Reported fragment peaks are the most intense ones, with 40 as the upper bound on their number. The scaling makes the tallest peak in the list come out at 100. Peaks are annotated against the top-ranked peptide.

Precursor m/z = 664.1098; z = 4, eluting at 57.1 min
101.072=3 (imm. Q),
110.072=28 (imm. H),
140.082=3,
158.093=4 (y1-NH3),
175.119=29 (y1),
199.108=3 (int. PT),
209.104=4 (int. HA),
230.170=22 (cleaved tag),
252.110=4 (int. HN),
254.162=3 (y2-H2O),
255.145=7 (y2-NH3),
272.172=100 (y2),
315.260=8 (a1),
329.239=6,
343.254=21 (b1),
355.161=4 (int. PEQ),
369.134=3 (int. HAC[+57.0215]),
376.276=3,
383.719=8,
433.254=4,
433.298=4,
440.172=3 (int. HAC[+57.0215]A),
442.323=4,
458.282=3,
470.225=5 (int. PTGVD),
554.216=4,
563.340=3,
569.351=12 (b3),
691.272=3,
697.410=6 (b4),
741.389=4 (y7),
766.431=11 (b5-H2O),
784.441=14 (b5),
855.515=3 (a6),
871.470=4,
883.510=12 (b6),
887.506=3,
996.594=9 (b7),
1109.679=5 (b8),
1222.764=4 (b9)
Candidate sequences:
1) [+229.1629]-IPEQSVLLLHAC[+57.0215]AHNPTGVDPR - confident
Mods: a TMT 6/10/11-plex tag on the N-terminus and carbamidomethylation on C12; Molecular formula: C113[13C]4H190N33[15N]O34S; Calculated mass: 2652.4009 Da; Backbone bonds with an ion: 11 of 21; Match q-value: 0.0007; Source protein: Aspartate aminotransferase, mitochondrial (Got2, P05202); Protein's organism: Mus musculus

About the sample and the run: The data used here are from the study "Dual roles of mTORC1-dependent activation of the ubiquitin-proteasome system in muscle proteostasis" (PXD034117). Biological source: Mus musculus. Sample details: material: skeletal muscle. Cleavage enzyme: trypsin. The mass spectrometer used for acquisition was Q Exactive HF.